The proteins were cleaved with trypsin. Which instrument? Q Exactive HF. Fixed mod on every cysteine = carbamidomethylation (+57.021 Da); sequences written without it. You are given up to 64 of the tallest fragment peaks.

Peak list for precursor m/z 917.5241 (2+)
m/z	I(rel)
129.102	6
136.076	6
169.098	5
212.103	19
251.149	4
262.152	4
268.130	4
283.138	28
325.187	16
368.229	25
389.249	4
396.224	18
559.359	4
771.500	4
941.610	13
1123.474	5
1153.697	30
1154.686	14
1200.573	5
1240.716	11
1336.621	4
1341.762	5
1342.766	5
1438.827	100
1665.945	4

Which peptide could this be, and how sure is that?
APNLPTSPDAVVIVATIR
Posterior probability: 99%

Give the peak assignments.
389.249 is y3 | 559.359 is y5 | 771.500 is y7 | 941.610 is y9 | 1153.697 is y11 | 1240.716 is y12 | 1341.762 is y13 | 1438.827 is y14 | 1665.945 is y16 | 169.098 is b2 | 283.138 is b3 | 396.224 is b4 | 368.229 is a4 | 212.103 is internal-PN | 325.187 is internal-PNL | 1342.766 is y13+i

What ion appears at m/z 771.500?
That's y7 at m/z 771.500, in other words the last 7 residues (VIVATIR), charge 1+.

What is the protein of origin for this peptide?
Formate--tetrahydrofolate ligase (fhs, Q59925), residues 315 to 332.

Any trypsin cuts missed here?
Zero.

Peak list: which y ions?
y3, y5, y7, y9, y11, y12, y13, y14 and y16.